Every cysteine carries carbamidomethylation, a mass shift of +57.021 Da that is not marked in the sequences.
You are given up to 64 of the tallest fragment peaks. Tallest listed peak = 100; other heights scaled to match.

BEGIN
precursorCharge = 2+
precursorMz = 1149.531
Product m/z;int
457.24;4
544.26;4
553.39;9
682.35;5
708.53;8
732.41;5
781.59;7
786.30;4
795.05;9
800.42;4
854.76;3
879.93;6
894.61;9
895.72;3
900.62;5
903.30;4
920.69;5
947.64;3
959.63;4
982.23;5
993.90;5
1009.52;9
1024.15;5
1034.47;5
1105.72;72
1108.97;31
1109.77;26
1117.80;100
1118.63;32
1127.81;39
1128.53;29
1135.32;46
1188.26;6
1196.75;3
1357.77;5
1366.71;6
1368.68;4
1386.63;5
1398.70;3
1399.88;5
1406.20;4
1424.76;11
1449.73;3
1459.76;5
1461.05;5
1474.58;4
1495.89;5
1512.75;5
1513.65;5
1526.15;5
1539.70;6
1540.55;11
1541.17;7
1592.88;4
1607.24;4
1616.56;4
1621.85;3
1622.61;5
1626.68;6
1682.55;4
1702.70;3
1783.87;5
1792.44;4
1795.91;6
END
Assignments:
y4: 553.39
y5 +E: 682.35
y6 +V: 781.59
y7 +L: 894.61
y8 +D: 1009.52
y11 +NM(+15.99)Q: 1398.70
y12 +N: 1512.75
b4: 457.24
b5 +S: 544.26
b7 +EL: 786.30
b8 +N: 900.62
y12-17: 1495.89
b12-18: 1386.63
y7 isotope: 895.72
y12 isotope: 1513.65
Ranking:
1) (+26.02)-TSQNSELNNM(+15.99)QDLVEDYKK, 40%

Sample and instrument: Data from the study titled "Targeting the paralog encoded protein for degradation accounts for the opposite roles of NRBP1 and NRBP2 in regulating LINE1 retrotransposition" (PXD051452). Sample organism: Homo sapiens. Sample details: strain: MCF-7; material: cells; extract: immunoprecipitate, in-gel trypsin digest. Protein digestion was performed with trypsin. Low-resolution MS/MS; allow 0.5 m/z on fragment masses.